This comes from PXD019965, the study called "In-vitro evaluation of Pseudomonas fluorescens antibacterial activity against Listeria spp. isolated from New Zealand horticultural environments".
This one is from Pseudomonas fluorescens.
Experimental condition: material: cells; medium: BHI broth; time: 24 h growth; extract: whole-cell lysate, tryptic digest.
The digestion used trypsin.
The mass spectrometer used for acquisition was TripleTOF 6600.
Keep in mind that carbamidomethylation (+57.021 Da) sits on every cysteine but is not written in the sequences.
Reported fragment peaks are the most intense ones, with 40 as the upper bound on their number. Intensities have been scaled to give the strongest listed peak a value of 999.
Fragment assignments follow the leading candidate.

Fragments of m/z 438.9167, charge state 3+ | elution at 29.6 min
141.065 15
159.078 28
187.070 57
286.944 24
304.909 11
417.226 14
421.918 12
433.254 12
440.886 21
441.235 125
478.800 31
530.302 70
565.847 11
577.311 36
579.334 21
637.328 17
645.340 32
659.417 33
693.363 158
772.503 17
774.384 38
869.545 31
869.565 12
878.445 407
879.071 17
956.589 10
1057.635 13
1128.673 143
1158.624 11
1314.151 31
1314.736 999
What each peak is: 159.08 is a(2), 187.07 is b(2), 478.80 is y(8)++, 659.42 is y(5), 772.50 is y(6), 869.57 is y(7), 956.59 is y(8), 1057.64 is y(9), 1128.67 is y(10), 1314.74 is p
Peptide: GEATSPLIDKKR - 0.45; else GEATSPLLDKKR - 0.45